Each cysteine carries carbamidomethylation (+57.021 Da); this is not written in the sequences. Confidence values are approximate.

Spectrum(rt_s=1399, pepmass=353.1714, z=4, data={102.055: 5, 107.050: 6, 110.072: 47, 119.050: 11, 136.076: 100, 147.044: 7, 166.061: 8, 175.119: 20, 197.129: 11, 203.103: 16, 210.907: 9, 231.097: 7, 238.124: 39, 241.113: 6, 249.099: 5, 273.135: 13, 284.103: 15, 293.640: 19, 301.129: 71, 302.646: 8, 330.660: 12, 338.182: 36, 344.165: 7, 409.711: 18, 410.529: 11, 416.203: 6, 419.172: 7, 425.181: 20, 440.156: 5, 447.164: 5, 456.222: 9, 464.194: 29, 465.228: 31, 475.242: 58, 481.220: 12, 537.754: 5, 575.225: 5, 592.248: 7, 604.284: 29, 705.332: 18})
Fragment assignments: 175.119 -> y1 | 338.182 -> y2 | 475.242 -> y3 | 238.124 -> y3++ | 604.284 -> y4 | 302.646 -> y4++ | 409.711 -> y6++ | 416.203 -> y9+++ | 301.129 -> b2 | 464.194 -> b3 | 592.248 -> b4 | 705.332 -> b5 | 293.640 -> y4-H2O++ | 465.228 -> y7-NH3++ | 575.225 -> b4-NH3 | 344.165 -> b5-H2O++ | 273.135 -> a2 | 203.103 -> int TE-CO | 231.097 -> int TE | 102.055 -> Imm-E | 110.072 -> Imm-H | 136.076 -> Imm-Y
Peptide: YHYQLTEHYR 0.99
Chemical formula: C65H88N18O18; Monoisotopic mass: 1408.6524 Da; Mass error: +2.9 ppm; Matched intensity: 78%; Protein: Zinc finger protein 780B (ZNF780B, Q9Y6R6); Residues: 708-717; Neutral mass: 1408.656 Da

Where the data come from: Sample species: Homo sapiens. Conditions of this sample: strain: U2OS; material: cells; method: Q Exactive HF; fraction: F3. Protein digestion was performed with trypsin. Fragmentation technique: HCD.